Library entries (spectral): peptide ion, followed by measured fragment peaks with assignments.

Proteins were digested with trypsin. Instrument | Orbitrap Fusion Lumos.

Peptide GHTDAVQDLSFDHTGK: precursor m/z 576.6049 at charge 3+
[
(145.0968 0.14)
(147.1124 0.31) (y1)
(167.0931 0.10) (a2)
(171.0755 0.10)
(171.1129 0.15) (int(AV))
(173.0911 0.12)
(175.1187 0.27)
(178.0611 0.12)
(185.0934 0.10)
(187.1439 0.14)
(195.0873 0.49) (b2)
(197.1283 0.11)
(201.1229 0.19) (int(LS))
(204.1336 0.10) (y2)
(213.0863 0.20)
(217.0816 0.11) (int(TD))
(227.0664 0.11)
(228.1346 0.12) (int(VQ))
(230.1139 0.12)
(239.1149 0.10) (int(HT))
(240.0968 0.10)
(244.0926 0.30) (int(QD))
(258.1086 0.15)
(277.1405 0.10)
(288.1190 0.15) (int(TDA))
(288.2033 0.39)
(296.1350 0.14) (b3)
(305.1822 0.21) (y3)
(320.1240 0.15)
(355.0704 0.11)
(387.1881 0.10) (int(TDAV))
(442.2403 0.23) (y4)
(447.2464 0.21)
(456.2503 0.34)
(456.3182 0.16)
(464.1892 0.19) (b5-H2O)
(482.2001 0.69) (b5)
(553.2722 0.15) (a6)
(557.2697 0.20) (y5)
(563.2590 0.27) (b6-H2O)
(567.2869 0.10)
(567.7855 0.13)
(581.2687 0.68) (b6)
(588.2386 0.12)
(668.7718 0.18)
(682.4144 0.35)
(690.3527 0.15)
(704.3346 0.36) (y6)
(709.3278 0.17) (b7)
(761.3859 0.22)
(762.4006 0.10)
(773.3610 0.25) (y7-H2O)
(791.3680 1.00) (y7)
(806.3453 0.18) (b8-H2O)
(824.3522 0.66) (b8)
(832.4332 0.24)
(865.4593 0.10)
(870.4302 0.15)
(893.4661 0.13)
(894.4935 0.27)
(904.4500 0.21) (y8)
(979.5034 0.15)
(1019.4794 0.35) (y9)
(1130.5143 0.13) (y10-NH3)
]
Estimated probability: 99%